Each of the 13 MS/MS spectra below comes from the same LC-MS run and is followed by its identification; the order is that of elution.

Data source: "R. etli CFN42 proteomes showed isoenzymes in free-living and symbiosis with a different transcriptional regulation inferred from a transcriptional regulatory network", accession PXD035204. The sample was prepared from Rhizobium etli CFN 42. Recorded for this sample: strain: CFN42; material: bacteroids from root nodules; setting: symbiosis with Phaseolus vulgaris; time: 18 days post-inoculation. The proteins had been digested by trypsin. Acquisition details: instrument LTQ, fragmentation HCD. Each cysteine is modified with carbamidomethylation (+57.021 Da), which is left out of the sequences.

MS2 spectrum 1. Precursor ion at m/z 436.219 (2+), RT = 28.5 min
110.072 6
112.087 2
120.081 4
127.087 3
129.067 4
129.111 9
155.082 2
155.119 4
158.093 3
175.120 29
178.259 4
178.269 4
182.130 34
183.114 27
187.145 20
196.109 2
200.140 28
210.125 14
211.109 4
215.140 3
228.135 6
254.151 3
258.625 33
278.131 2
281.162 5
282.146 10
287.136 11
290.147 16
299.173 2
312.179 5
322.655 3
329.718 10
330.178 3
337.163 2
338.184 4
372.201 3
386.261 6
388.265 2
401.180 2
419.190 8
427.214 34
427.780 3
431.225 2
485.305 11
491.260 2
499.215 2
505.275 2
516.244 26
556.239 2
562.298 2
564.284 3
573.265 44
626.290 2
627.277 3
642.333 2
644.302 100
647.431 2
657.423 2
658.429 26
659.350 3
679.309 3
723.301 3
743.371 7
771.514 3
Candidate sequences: {"QVAGPEDR": "very high"}
PTMs: none; Protein match: Probable transcriptional regulator protein, MarR family (RHE_CH03011, Q2K5V8)
What each peak is: 112.087 (imm(R-NH3)), 127.087 (int(GP-CO)), 129.067 (int(AG)), 155.082 (int(GP)), 158.093 (y1-NH3), 175.120 (y1), 200.140 (a2), 210.125 (b2-H2O), 211.109 (b2-NH3), 228.135 (b2), 258.625 (y4(2+)), 278.131 (y5-H2O(2+)), 281.162 (b3-H2O), 282.146 (b3-NH3), 287.136 (y5(2+)), 290.147 (y2), 299.173 (b3), 322.655 (y6(2+)), 338.184 (b4-H2O), 401.180 (y3-H2O), 419.190 (y3), 427.214 (prec-H2O(2+)), 499.215 (y4-NH3), 516.244 (y4), 556.239 (y5-NH3), 564.284 (b6-H2O), 573.265 (y5), 626.290 (y6-H2O), 627.277 (y6-NH3), 644.302 (y6), 679.309 (b7-H2O), 743.371 (y7)

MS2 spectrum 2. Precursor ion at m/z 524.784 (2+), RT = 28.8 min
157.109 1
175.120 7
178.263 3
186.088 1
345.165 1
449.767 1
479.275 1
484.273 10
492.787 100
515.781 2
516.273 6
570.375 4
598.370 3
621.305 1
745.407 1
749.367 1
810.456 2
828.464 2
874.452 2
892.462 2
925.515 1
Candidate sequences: {"RLQTVM(ox)ER": "high"}
PTMs: oxidation on M6; Protein match: ATP-dependent protease ATPase subunit HslU (hslU, Q2KE54)
What each peak is: 157.109 (y1-H2O), 175.120 (y1), 492.787 (prec-CH4SO(2+)), 515.781 (prec-H2O(2+)), 516.273 (prec-NH3(2+)), 570.375 (a5), 598.370 (b5), 745.407 (b6), 810.456 (b7-CH4SO), 828.464 (y7-CH4SO), 874.452 (b7), 892.462 (y7)

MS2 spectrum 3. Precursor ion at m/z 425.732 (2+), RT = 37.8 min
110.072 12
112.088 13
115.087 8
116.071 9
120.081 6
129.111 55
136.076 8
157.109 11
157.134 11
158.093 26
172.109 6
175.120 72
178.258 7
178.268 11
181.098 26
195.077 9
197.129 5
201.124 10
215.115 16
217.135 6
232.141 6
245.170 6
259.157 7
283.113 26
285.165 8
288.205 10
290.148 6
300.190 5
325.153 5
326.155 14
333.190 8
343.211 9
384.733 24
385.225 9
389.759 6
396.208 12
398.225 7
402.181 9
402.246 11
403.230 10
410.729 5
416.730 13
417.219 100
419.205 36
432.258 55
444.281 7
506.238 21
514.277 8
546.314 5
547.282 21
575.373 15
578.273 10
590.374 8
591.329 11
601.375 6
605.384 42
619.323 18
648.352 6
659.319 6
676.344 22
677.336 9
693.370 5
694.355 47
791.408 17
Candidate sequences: {"RFDSLGR": "very high"}
PTMs: none; Protein match: Citramalate synthase (leuA1, Q2KAB4)
What each peak is: 112.088 (imm(R-NH3)), 120.081 (imm(F)), 157.109 (y1-H2O), 158.093 (y1-NH3), 175.120 (y1), 201.124 (int(SL)), 215.115 (y2-NH3), 232.141 (y2), 402.181 (b3-NH3), 416.730 (prec-H2O(2+)), 417.219 (prec-NH3(2+)), 419.205 (b3), 432.258 (y4), 506.238 (b4), 547.282 (y5), 591.329 (a5), 619.323 (b5), 648.352 (a6), 659.319 (b6-NH3), 676.344 (b6), 694.355 (y6)

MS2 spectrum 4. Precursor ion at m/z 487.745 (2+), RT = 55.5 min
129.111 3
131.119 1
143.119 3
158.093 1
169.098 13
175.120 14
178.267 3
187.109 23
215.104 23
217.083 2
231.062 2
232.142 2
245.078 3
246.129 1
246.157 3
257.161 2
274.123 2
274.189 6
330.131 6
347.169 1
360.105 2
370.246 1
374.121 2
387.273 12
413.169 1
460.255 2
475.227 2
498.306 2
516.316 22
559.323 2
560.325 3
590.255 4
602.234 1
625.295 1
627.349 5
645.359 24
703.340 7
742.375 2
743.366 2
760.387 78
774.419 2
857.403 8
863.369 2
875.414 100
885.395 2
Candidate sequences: {"VDDEELVR": "very high"}
PTMs: none; Protein match: Adenylate kinase (adk, Q2K9J5)
What each peak is: 158.093 (y1-NH3), 175.120 (y1), 187.109 (a2), 215.104 (b2), 217.083 (int(DE-CO)), 231.062 (int(DD)), 245.078 (int(DE)), 257.161 (y2-NH3), 274.189 (y2), 330.131 (b3), 360.105 (int(DDE)), 370.246 (y3-NH3), 374.121 (int(DEE)), 387.273 (y3), 498.306 (y4-H2O), 516.316 (y4), 627.349 (y5-H2O), 645.359 (y5), 742.375 (y6-H2O), 743.366 (y6-NH3), 760.387 (y6), 857.403 (y7-H2O), 875.414 (y7)
Another precursor seems to contribute: LCIDNDAR, 2+, precursor 488.73. Ions: 246.157 (y2), 274.123 (b2), 475.227 (y4), 590.255 (y5), 703.340 (y6), 863.369 (y7)

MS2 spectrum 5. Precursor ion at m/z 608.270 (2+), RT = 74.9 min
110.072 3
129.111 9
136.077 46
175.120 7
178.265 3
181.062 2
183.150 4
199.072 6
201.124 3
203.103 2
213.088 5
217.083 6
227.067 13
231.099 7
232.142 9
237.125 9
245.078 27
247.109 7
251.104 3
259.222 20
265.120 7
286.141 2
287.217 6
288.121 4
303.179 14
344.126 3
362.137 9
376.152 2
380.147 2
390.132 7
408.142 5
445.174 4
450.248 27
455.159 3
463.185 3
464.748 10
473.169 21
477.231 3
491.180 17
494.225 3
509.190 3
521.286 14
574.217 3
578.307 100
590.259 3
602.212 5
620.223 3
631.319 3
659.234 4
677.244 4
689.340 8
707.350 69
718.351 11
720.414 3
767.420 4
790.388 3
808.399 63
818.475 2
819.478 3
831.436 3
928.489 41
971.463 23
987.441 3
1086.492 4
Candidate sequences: {"EDYTEGAFAGR": "very high"}
PTMs: none; Protein match: Succinate dehydrogenase flavoprotein subunit (sdhA, Q2K3E5)
What each peak is: 136.077 (imm(Y)), 175.120 (y1), 203.103 (int(TE-CO)), 213.088 (int(TE-H2O)), 217.083 (a2), 227.067 (b2-H2O), 231.099 (int(TE)), 232.142 (y2), 237.125 (int(YT-CO)), 245.078 (b2), 247.109 (int(YT-H2O)), 265.120 (int(YT)), 288.121 (int(TEG)), 303.179 (y3), 380.147 (a3), 390.132 (b3-H2O), 408.142 (b3), 450.248 (y4), 477.231 (y9-H2O(2+)), 491.180 (b4-H2O), 509.190 (b4), 521.286 (y5), 578.307 (y6), 620.223 (b5-H2O), 677.244 (b6-H2O), 689.340 (y7-H2O), 707.350 (y7), 790.388 (y8-H2O), 808.399 (y8), 971.463 (y9), 1086.492 (y10)

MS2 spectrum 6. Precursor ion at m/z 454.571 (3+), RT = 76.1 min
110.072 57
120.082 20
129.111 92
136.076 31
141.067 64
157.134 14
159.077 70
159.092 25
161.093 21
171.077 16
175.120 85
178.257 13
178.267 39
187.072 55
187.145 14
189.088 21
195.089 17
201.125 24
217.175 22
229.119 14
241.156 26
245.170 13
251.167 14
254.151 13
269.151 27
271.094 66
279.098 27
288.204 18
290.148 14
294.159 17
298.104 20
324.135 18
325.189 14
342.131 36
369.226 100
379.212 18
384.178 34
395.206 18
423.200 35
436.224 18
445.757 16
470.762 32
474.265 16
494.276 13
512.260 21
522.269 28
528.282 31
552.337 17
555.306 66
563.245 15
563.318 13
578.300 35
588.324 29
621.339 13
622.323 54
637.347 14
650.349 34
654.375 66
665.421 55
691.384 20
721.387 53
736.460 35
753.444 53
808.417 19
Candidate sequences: {"GEVEGHVVWPPR": "very high"}
PTMs: none; Protein match: dITP/XTP pyrophosphatase (RHE_CH00361, Q2KDA3)
What each peak is: 110.072 (imm(H)), 159.077 (a2), 159.092 (imm(W)), 175.120 (y1), 187.072 (b2), 294.159 (int(GHV)), 369.226 (y3), 423.200 (int(VEGH)), 445.757 (y7(2+)), 474.265 (y8(2+)), 555.306 (y4), 588.324 (y10(2+)), 637.347 (y5-NH3), 654.375 (y5), 753.444 (y6)

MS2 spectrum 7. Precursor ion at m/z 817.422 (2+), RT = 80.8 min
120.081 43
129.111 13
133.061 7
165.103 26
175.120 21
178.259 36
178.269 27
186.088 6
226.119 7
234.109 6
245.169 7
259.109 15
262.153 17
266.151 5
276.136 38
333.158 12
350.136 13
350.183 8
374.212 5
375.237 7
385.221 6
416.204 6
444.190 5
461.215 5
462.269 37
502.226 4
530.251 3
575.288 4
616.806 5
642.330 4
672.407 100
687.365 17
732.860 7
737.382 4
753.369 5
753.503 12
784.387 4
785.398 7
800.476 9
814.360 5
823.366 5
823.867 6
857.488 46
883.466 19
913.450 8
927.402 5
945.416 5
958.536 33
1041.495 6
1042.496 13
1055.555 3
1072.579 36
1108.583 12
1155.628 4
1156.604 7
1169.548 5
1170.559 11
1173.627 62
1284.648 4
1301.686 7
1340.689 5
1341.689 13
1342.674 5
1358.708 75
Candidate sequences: {"FQGQTNTGQPISLSR": "very high"}
PTMs: none; Protein match: Outer membrane lipoprotein omp19 (omp4, Q2K3E7)
What each peak is: 120.081 (imm(F)), 175.120 (y1), 186.088 (int(QG)), 226.119 (int(QP)), 259.109 (b2-NH3), 262.153 (y2), 276.136 (b2), 333.158 (b3), 375.237 (y3), 444.190 (b4-NH3), 461.215 (b4), 462.269 (y4), 672.407 (y6), 857.488 (y8), 945.416 (b9-NH3), 958.536 (y9), 1055.555 (y10-NH3), 1072.579 (y10), 1156.604 (y11-NH3), 1173.627 (y11), 1284.648 (y12-NH3), 1301.686 (y12), 1340.689 (y13-H2O), 1341.689 (y13-NH3), 1358.708 (y13)

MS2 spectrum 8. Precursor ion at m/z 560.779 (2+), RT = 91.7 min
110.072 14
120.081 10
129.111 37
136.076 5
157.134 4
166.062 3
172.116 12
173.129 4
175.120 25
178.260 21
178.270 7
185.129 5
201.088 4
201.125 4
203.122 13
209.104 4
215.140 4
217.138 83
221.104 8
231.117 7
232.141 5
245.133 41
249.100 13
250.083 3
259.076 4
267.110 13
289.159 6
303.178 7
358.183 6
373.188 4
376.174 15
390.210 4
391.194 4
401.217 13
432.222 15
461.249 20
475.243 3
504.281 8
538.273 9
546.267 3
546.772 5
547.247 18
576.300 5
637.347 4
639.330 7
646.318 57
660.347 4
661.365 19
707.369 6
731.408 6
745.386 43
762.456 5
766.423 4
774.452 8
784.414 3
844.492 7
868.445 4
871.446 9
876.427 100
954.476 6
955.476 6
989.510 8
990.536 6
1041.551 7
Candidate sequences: {"MIMVVDEAGR": "very high"}
PTMs: none; Protein match: Ferredoxin III (RHE_PD00302, Q8KLI0)
What each peak is: 175.120 (y1), 201.088 (int(EA)), 203.122 (int(MV-CO)), 217.138 (a2), 231.117 (int(MV)), 232.141 (y2), 245.133 (b2), 303.178 (y3), 376.174 (b3), 432.222 (y4), 475.243 (b4), 547.247 (y5), 646.318 (y6), 745.386 (y7), 876.427 (y8), 989.510 (y9)

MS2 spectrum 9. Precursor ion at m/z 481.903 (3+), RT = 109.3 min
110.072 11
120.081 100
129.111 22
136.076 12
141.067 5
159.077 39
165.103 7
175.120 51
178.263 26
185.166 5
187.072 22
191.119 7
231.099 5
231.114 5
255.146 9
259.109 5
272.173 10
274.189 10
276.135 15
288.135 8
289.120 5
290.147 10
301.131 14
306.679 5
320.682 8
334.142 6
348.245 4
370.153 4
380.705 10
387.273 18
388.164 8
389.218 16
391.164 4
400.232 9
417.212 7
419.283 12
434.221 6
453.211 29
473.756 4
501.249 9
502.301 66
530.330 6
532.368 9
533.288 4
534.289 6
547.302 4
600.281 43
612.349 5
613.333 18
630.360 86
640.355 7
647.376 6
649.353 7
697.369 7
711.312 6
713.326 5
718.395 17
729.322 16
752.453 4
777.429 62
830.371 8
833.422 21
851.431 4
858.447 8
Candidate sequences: {"YHSLITEFYDR": "very high"}
PTMs: none; Protein match: Precorrin-2 c20-methyltransferase protein (cobI, Q2JZZ0)
What each peak is: 110.072 (imm(H)), 120.081 (imm(F)), 136.076 (imm(Y)), 175.120 (y1), 290.147 (y2), 301.131 (b2), 370.153 (b3-H2O), 388.164 (b3), 453.211 (y3), 501.249 (b4), 600.281 (y4), 697.369 (b6-H2O), 711.312 (y5-H2O), 729.322 (y5), 830.371 (y6)

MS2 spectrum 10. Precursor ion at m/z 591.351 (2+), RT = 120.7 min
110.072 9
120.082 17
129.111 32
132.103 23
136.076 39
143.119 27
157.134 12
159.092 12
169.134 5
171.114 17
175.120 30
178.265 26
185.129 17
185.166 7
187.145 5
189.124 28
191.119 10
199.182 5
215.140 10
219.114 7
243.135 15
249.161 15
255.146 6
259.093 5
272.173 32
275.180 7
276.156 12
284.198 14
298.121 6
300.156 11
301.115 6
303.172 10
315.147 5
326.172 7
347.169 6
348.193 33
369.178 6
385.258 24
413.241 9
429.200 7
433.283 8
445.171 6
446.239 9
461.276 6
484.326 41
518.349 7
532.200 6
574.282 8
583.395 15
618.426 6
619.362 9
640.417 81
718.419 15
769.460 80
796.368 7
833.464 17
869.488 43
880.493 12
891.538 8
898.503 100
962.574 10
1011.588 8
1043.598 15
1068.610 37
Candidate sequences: {"LGIEEGVVLPR": "very high"}
PTMs: none; Protein match: Phosphoribosylaminoimidazole-succinocarboxamide synthase (purC-1, A0AAN1BFX8)
What each peak is: 143.119 (a2), 171.114 (b2), 175.120 (y1), 215.140 (int(IE-CO)), 243.135 (int(IE)), 255.146 (y2-NH3), 259.093 (int(EE)), 272.173 (y2), 284.198 (b3), 300.156 (int(GIE)), 385.258 (y3), 413.241 (b4), 429.200 (int(GIEE)), 484.326 (y4), 583.395 (y5), 640.417 (y6), 769.460 (y7), 880.493 (y8-H2O), 898.503 (y8), 1011.588 (y9), 1068.610 (y10)

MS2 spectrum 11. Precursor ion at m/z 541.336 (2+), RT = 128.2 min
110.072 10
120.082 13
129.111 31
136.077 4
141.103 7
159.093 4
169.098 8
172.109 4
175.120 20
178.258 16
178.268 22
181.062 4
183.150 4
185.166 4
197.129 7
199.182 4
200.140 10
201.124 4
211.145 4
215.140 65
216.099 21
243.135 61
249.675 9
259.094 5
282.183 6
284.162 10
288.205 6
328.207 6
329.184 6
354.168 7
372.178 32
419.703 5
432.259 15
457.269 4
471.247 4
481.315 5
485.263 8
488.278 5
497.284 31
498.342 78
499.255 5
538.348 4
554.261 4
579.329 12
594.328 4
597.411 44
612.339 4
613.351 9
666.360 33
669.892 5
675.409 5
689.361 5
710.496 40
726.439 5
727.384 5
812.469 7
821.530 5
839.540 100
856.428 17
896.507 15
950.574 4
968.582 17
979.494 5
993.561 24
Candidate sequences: {"LEEIVPIIR": "very high"}
PTMs: none; Protein match: Hypothetical conserved protein (RHE_PD00070, Q8KL01)
What each peak is: 175.120 (y1), 183.150 (int(PI-CO)), 197.129 (int(VP)), 211.145 (int(PI)), 215.140 (a2), 243.135 (b2), 249.675 (y4(2+)), 259.094 (int(EE)), 288.205 (y2), 354.168 (b3-H2O), 372.178 (b3), 457.269 (a4), 471.247 (int(EEIV)), 481.315 (y4-NH3), 485.263 (b4), 498.342 (y4), 597.411 (y5), 710.496 (y6), 821.530 (y7-H2O), 839.540 (y7), 950.574 (y8-H2O), 968.582 (y8)

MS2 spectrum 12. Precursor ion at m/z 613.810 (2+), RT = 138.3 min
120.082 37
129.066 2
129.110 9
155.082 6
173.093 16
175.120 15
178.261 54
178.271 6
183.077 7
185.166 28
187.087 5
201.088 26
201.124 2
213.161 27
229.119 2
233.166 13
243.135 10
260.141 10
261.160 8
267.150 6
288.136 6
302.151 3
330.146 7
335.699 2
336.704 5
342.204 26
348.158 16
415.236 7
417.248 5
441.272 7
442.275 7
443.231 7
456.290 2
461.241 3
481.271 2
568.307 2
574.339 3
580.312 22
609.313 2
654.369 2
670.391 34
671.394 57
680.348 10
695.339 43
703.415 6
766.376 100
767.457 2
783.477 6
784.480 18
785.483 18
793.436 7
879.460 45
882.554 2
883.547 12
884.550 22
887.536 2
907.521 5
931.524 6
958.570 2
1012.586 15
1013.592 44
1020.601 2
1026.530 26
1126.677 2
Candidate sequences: {"EAFLADYLER": "very high"}
PTMs: none; Protein match: Trans-aconitate 2-methyltransferase (tam, Q2KAZ5)
What each peak is: 120.082 (imm(F)), 173.093 (a2), 175.120 (y1), 183.077 (b2-H2O), 201.088 (b2), 233.166 (int(FL-CO)), 243.135 (int(LE)), 261.160 (int(FL)), 330.146 (b3-H2O), 348.158 (b3), 417.248 (y3), 443.231 (b4-H2O), 461.241 (b4), 580.312 (y4), 695.339 (y5), 766.376 (y6), 879.460 (y7), 1026.530 (y8)
Another precursor seems to contribute: VLEVLPGIVER, 2+, precursor 612.37. Ions: 213.161 (b2), 342.204 (b3), 441.272 (b4), 670.391 (y6), 783.477 (y7)

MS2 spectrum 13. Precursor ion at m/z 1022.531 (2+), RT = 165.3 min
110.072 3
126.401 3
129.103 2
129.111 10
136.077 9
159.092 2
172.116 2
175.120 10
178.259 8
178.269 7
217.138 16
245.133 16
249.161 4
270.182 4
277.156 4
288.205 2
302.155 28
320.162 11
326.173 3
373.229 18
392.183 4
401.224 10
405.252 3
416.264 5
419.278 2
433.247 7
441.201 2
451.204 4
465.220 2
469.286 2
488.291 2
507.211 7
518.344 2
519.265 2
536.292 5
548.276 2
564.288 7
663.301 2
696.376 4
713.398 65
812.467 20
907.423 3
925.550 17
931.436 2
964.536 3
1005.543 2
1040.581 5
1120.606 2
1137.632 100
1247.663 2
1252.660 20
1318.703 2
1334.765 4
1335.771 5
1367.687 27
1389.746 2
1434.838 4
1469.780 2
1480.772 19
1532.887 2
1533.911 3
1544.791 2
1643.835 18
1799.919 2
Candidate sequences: {"MIGVYLDDPDIVPAEQLR": "very high"}
PTMs: none; Protein match: Probable transcriptional regulator protein, AraC family (RHE_CH02321, Q2K7T5)
What each peak is: 136.077 (imm(Y)), 175.120 (y1), 217.138 (a2), 245.133 (b2), 249.161 (int(YL-CO)), 270.182 (int(IGV)), 277.156 (int(YL)), 288.205 (y2), 302.155 (b3), 320.162 (int(GVY)), 326.173 (int(PDI)), 373.229 (a4), 392.183 (int(YLD)), 401.224 (b4), 416.264 (y3), 433.247 (int(IGVY)), 441.201 (int(LDDP)), 507.211 (int(YLDD)), 536.292 (a5), 564.288 (b5), 696.376 (y6-NH3), 713.398 (y6), 812.467 (y7), 907.423 (b8), 925.550 (y8), 1040.581 (y9), 1120.606 (y10-NH3), 1137.632 (y10), 1252.660 (y11), 1367.687 (y12), 1480.772 (y13), 1643.835 (y14), 1799.919 (y16)